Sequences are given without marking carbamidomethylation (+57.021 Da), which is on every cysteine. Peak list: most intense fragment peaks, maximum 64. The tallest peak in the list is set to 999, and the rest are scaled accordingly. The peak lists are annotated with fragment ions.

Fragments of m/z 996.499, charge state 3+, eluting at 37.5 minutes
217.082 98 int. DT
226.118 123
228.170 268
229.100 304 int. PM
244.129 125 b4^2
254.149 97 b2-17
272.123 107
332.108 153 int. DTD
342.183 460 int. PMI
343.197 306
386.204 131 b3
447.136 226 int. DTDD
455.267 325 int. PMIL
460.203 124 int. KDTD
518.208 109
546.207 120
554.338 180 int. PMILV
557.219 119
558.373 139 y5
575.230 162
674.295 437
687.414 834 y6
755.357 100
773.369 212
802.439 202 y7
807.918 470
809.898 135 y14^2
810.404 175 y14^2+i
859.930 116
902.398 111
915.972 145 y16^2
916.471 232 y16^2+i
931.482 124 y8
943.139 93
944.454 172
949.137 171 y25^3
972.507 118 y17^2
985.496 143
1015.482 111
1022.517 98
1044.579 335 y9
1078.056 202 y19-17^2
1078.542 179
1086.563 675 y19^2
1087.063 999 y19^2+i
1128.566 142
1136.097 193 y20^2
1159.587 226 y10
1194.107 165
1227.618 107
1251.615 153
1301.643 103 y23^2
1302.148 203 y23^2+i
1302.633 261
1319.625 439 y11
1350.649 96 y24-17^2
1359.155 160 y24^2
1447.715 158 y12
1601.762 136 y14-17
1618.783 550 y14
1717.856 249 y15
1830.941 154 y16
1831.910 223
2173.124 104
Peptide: [Carbamyl]-VKDTDDVPMILVGNKCDLEDERVVGK
Estimated confidence: 0.98
Elemental formula: C125H211N35O45S2 | Calculated monoisotopic mass: 2986.4740 Da | Backbone bonds with an ion: 18 of 25

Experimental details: Organism(s): Homo sapiens. Digest: trypsin. Fragmentation method: HCD.